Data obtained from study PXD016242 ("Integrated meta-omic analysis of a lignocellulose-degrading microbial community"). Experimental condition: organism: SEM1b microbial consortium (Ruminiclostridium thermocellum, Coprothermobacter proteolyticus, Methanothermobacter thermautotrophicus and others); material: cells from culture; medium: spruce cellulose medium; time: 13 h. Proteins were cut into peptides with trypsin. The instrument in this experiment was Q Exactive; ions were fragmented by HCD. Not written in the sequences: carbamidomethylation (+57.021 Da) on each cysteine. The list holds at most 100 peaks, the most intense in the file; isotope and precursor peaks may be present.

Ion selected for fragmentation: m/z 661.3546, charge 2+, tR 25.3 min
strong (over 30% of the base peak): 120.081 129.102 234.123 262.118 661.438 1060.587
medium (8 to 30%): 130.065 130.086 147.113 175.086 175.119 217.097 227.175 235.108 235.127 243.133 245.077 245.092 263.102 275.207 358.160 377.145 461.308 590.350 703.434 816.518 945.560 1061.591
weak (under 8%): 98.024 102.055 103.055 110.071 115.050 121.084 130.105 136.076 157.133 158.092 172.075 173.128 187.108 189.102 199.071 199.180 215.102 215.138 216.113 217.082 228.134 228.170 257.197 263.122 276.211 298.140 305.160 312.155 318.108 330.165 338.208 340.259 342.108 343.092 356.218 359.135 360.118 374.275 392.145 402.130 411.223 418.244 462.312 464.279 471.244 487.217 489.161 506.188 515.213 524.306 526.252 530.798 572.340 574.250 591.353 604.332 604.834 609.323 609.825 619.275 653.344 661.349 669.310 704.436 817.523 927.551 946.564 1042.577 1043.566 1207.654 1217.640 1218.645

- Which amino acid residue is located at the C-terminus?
  K, that is, lysine.

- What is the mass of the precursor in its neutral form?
  Evaluating 2 × (m/z − 1.00728) gives 1320.695 Da.

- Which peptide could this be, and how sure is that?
  1. NFDELLESVKK (confident)

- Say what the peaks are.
  y1 147.113, y2 275.207, y3 374.275, y4 461.308, y5 590.350, y6 703.434, y7 816.518, y8 945.560, y9 1060.587, y9^2+ 530.798, y10 1207.654, y10^2+ 604.332, b2 262.118, b3 377.145, b4 506.188, b5 619.275, y1-H2O 129.102, y1-NH3 130.086, y2-H2O 257.197, y5-H2O 572.340, y8-H2O 927.551, y8-H2O^2+ 464.279, y9-H2O 1042.577, y9-NH3 1043.566, b2-NH3 245.092, b3-H2O 359.135, b3-NH3 360.118, b4-NH3 489.161, a2 234.123, precursor^2+ 661.349, SV internal 187.108, ES-H2O internal 199.071, LL-CO internal 199.180, EL-CO internal 215.138, ES internal 217.082, LL internal 227.175, VK internal 228.170, FD-CO internal 235.108, EL internal 243.133, DE internal 245.077, FD internal 263.102, LES-H2O internal 312.155, LES internal 330.165, ELL-H2O internal 338.208, ELL internal 356.218, DEL internal 358.160, FDE internal 392.145, DELL internal 471.244, imm(E) 102.055, imm(F) 120.081, imm(F) 13C 121.084, y1-H2O 13C 130.105, a2 13C 235.127, b2 13C 263.122, y2 13C 276.211, y4 13C 462.312, y5 13C 591.353, y10^2+ 13C 604.834, y6 13C 704.436, y7 13C 817.523, y8 13C 946.564, y9 13C 1061.591

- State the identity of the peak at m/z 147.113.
  It is y1 at m/z 147.113: the last residue (K), charge 1+.

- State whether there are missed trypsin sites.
  1 skipped, after K10.

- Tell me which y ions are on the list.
  y1, y2, y3, y4, y5, y6, y7, y8, y9 and y10.

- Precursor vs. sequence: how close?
  With a calculated m/z of 661.3535, the error comes to +1.6 ppm.